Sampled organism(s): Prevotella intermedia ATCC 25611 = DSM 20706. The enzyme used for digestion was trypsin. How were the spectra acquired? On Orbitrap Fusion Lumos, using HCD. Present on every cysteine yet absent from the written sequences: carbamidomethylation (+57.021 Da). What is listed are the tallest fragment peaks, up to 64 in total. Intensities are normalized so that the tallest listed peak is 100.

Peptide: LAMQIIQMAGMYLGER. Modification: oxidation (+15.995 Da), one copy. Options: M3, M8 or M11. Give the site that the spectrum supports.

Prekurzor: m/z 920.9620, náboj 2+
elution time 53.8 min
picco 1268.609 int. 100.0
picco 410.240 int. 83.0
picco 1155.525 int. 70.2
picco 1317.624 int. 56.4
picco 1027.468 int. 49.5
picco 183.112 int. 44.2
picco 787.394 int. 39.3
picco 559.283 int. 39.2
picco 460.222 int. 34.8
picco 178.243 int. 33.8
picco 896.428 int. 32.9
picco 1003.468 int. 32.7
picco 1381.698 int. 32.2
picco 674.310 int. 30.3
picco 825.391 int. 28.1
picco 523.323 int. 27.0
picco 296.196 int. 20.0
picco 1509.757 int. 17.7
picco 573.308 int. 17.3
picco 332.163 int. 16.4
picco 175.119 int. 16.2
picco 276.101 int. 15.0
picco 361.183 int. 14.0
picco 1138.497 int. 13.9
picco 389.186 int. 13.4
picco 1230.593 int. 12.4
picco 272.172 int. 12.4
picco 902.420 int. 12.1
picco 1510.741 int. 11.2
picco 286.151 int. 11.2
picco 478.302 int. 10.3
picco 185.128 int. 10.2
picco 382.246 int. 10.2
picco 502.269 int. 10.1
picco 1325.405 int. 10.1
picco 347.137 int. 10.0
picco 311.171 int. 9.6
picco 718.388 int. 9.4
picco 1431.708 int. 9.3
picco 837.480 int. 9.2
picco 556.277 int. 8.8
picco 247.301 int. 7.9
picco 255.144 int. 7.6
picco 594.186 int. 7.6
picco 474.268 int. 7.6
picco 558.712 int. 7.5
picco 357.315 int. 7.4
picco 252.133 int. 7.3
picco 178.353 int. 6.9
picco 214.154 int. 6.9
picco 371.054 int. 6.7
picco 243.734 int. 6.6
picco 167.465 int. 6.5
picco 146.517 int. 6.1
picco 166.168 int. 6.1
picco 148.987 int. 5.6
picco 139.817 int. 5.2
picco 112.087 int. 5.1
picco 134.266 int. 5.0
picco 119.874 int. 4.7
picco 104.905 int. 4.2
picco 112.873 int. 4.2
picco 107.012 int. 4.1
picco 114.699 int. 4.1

y9 at 1027.468, y10 at 1155.525 and y11 at 1268.609 can be explained by M3 but not by M8. For y9 at 1027.468, y10 at 1155.525 and y11 at 1268.609, M3 gives a match and placement on M11 gives none. The location is M3: LAM[Oxidation]QIIQMAGMYLGER.

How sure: 0.99
Annotated peaks:
- y1, 175.119
- y3, 361.183
- y4, 474.268
- y7, 825.391
- y8, 896.428
- y9, 1027.468
- y10, 1155.525
- y11, 1268.609
- y12, 1381.698
- y13, 1509.757
- b2, 185.128
- b3, 332.163
- b4, 460.222
- b5, 573.308
- y2-H2O, 286.151
- y10-NH3, 1138.497
- b5-NH3, 556.277
- int M[Oxidation]Q, 276.101
- int AM[Oxidation]Q, 347.137
- int M[Oxidation]QI, 389.186
- int M[Oxidation]QII, 502.269
- immonium R-NH3, 112.087